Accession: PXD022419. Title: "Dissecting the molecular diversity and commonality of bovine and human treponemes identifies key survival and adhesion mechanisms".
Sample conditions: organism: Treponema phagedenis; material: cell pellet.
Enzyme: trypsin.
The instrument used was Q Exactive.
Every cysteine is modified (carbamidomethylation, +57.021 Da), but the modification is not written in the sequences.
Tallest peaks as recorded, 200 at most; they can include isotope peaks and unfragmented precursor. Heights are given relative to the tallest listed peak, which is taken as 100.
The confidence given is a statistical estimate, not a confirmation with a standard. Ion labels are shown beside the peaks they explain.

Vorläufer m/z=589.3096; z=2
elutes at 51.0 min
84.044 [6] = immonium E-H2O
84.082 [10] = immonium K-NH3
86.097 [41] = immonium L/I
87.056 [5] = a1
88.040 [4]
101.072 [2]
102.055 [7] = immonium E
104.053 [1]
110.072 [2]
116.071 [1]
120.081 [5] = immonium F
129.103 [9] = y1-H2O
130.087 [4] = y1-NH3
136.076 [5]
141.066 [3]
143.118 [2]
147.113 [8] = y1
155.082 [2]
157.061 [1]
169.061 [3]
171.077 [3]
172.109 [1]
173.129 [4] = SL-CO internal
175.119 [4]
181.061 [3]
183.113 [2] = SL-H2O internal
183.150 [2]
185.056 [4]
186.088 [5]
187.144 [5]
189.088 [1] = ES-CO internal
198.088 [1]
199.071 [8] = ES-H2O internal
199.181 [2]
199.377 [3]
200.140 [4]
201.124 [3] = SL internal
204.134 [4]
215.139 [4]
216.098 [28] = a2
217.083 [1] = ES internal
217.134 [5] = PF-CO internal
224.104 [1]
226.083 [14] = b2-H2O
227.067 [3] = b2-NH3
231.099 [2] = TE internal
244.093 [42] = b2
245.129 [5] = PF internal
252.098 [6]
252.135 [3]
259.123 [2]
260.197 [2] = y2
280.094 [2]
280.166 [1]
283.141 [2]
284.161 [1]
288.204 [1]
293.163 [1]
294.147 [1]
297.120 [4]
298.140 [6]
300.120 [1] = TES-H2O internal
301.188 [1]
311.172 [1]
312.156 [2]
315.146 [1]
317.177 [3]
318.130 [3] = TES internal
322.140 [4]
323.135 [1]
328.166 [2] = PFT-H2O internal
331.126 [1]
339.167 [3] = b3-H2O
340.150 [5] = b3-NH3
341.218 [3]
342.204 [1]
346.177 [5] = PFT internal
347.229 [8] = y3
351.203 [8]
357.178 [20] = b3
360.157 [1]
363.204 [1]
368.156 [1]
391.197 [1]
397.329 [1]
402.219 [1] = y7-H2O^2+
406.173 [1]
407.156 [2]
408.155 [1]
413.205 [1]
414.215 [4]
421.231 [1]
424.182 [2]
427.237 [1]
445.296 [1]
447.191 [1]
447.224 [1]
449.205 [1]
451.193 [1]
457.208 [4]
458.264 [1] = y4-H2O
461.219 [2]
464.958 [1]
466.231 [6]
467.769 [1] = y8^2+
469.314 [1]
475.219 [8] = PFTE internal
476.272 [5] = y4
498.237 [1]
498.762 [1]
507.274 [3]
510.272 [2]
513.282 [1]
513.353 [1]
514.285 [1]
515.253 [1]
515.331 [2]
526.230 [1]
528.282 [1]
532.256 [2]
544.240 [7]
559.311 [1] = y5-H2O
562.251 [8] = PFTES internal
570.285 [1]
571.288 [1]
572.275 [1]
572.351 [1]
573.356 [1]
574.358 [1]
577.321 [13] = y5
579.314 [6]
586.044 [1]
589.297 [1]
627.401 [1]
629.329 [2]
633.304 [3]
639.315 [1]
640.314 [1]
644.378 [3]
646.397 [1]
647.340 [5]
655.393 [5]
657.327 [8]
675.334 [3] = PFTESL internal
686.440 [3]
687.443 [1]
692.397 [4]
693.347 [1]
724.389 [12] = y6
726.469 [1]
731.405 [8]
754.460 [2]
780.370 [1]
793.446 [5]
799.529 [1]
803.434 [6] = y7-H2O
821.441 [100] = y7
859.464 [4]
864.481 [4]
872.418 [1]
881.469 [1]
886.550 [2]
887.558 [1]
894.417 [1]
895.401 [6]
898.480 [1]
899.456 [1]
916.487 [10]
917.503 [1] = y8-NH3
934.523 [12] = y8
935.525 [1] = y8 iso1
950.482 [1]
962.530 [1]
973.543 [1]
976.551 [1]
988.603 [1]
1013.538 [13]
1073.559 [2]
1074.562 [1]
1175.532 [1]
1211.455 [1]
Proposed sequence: NELPFTESLK, probability 99%
Mods: none
Formula: C53H84N12O18
Share of listed intensity explained: 59%
Protein match: 2,3-bisphosphoglycerate-dependent phosphoglycerate mutase (gpmA, A0A0B7GTS8)
Order not shown by the fragments: N1-E2